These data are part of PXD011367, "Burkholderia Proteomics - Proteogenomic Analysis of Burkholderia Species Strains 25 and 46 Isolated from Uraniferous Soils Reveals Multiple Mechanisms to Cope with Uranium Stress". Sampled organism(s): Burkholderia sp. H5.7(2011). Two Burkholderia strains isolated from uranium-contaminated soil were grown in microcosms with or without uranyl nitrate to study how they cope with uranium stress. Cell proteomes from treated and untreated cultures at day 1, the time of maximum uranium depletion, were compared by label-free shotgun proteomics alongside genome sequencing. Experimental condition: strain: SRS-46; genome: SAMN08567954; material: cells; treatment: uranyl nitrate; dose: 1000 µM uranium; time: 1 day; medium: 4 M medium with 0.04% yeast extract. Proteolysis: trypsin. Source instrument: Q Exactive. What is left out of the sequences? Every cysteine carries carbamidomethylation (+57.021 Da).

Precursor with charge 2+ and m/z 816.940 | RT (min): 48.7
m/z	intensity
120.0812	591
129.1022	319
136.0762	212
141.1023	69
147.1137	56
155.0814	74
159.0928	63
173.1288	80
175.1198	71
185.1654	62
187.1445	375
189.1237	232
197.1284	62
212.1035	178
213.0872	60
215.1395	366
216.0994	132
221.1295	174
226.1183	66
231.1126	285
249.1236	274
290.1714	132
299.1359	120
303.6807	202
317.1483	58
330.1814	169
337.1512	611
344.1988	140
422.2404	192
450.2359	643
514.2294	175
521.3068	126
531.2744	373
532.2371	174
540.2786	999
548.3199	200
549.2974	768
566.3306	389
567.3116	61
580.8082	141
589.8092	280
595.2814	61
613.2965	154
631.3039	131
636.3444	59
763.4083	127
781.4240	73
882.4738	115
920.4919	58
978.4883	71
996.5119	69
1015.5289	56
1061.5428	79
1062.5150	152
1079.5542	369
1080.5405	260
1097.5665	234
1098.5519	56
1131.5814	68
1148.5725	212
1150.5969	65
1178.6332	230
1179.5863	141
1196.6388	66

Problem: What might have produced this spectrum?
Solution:
1. QPQLVSQTNTVFTLG: 0.99

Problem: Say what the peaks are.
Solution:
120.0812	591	F immonium
129.1022	319	n/a
136.0762	212	n/a
141.1023	69	n/a
147.1137	56	n/a
155.0814	74	n/a
159.0928	63	n/a
173.1288	80	n/a
175.1198	71	n/a
185.1654	62	n/a
187.1445	375	internal TL-CO
189.1237	232	y2
197.1284	62	internal TL-H2O
212.1035	178	n/a
213.0872	60	n/a
215.1395	366	internal TL
216.0994	132	internal SQ
221.1295	174	internal FT-CO
226.1183	66	b2
231.1126	285	internal FT-H2O
249.1236	274	internal FT
290.1714	132	y3
299.1359	120	internal SQT-H2O
303.6807	202	n/a
317.1483	58	internal SQT
330.1814	169	n/a
337.1512	611	b3-NH3
344.1988	140	n/a
422.2404	192	n/a
450.2359	643	b4-NH3
514.2294	175	n/a
521.3068	126	n/a
531.2744	373	n/a
532.2371	174	n/a
540.2786	999	n/a
548.3199	200	b5-H2O
549.2974	768	b5-NH3
566.3306	389	b5
567.3116	61	n/a
580.8082	141	n/a
589.8092	280	n/a
595.2814	61	n/a
613.2965	154	n/a
631.3039	131	n/a
636.3444	59	b6-NH3
763.4083	127	b7-H2O
781.4240	73	b7
882.4738	115	b8
920.4919	58	n/a
978.4883	71	b9-H2O
996.5119	69	b9
1015.5289	56	n/a
1061.5428	79	n/a
1062.5150	152	n/a
1079.5542	369	b10-H2O
1080.5405	260	b10-NH3
1097.5665	234	b10
1098.5519	56	n/a
1131.5814	68	n/a
1148.5725	212	n/a
1150.5969	65	n/a
1178.6332	230	b11-H2O
1179.5863	141	b11-NH3
1196.6388	66	b11

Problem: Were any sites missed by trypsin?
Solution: It has none.